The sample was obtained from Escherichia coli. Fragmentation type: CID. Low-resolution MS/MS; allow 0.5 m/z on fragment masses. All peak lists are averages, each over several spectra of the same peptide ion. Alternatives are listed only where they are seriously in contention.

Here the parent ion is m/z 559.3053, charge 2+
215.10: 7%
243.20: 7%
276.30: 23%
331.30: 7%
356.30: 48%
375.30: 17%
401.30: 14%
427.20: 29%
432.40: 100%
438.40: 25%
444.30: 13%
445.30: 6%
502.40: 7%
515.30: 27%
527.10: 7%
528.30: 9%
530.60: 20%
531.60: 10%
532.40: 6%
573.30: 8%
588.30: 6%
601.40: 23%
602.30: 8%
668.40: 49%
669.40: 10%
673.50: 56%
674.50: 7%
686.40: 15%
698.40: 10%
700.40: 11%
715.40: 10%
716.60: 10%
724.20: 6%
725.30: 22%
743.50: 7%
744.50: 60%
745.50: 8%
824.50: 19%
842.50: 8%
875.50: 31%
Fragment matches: y2 = 276.30, y3 = 375.30, y4 = 432.40, y6 = 673.50, y7 = 744.50, y8 = 875.50, y8^2+ = 438.40, b2 = 243.20, b4 = 445.30, b5 = 573.30, b6 = 686.40, b7 = 743.50, b8 = 842.50, b3-18 = 356.30, b4-18 = 427.20, b6-18 = 668.40, b8-18 = 824.50, a2 = 215.10, a7 = 715.40, y6 M+1 = 674.50, y7 M+1 = 745.50
First choice: ELMAQLGVTR (99%)
Modifications: none
Elemental formula: C47H84N14O15S
Theoretical neutral mass: 1116.5961 Da
Cleavages seen: 7 of 9
Source protein: Glutamate synthase [NADPH] large chain (gltB, P09831)
Protein's organism: Escherichia coli
Residues whose order the peaks leave open: E1-L2, T9-R10